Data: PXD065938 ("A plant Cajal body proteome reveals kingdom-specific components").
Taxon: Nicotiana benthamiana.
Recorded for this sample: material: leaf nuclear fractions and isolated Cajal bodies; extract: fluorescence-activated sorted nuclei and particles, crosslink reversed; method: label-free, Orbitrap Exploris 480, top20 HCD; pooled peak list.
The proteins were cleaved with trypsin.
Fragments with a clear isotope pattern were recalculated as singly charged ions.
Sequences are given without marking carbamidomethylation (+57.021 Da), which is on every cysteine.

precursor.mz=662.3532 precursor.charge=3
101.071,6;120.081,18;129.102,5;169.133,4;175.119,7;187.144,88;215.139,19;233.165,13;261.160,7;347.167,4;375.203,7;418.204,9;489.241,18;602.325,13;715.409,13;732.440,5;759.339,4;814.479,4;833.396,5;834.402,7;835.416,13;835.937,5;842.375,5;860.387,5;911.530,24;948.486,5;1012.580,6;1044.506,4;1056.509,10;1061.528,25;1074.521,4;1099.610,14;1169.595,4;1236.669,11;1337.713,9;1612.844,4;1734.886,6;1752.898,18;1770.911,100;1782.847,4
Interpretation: TITGFQTHSTPVLLAAGDR (firm)
Neutral mass: 1984.038 Da
Peak assignments: y(17) at 1770.911, a(2) at 187.144, y(9) at 911.530, b(2) at 215.139, Imm-F at 120.081, y(5) at 489.241, y(17)-H2O at 1752.898, y(11) at 1099.610, y(7) at 715.409, y(6) at 602.325, y(12) at 1236.669, b(10)-H2O at 1056.509, y(13) at 1337.713, y(4) at 418.204, y(1) at 175.119, y(10) at 1012.580, Imm-Q at 101.071, y(15) at 1612.844, y(3) at 347.167, b(10) at 1074.521, y(8) at 814.479